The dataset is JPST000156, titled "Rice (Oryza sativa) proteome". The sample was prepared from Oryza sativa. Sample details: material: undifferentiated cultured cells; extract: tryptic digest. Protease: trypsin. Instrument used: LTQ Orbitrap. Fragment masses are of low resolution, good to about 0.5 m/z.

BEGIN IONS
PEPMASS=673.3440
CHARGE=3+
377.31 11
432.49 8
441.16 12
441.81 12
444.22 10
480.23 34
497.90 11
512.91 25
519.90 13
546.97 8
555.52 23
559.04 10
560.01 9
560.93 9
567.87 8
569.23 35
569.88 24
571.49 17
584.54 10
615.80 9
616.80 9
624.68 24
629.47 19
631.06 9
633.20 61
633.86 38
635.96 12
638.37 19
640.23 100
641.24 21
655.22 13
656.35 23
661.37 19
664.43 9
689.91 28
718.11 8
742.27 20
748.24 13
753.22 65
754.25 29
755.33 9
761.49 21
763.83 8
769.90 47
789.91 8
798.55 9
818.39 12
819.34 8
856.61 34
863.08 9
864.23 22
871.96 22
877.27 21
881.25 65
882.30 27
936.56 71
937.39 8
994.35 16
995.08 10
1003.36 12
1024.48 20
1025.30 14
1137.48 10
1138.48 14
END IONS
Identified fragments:
377.31  y6++
480.23  y4+
497.90  y8++
512.91  b10++
569.23  b11++
571.49  y9++
633.20  b12++
635.96  y10++
640.23  y5+
641.24  y5+ iso1
689.91  b13++
748.24  b8+
753.22  y6+
754.25  y6+ iso1
769.90  b14++
798.55  b15++
871.96  b16++
877.27  b9+
881.25  y7+
882.30  y7+ iso1
936.56  b17++
994.35  y8+
1024.48  b10+
1025.30  b10+ iso1
1137.48  b11+
Best match: VGNLHGGIEFLQLC[+57.0215]GFEK, probability 0.99
Elemental formula: C91H140N24O26S
Calculated mass: 2017.0091 Da
Precursor mass error: +0.5 ppm
Share of listed intensity explained: 59%
Bond coverage: 10 of 17
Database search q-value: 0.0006
Protein match: Os02g0504500 protein (Os02g0504500, A3A769)
Residues: 359-376
Observed mass: 2017.010 Da
Order not shown by the fragments: V1-I8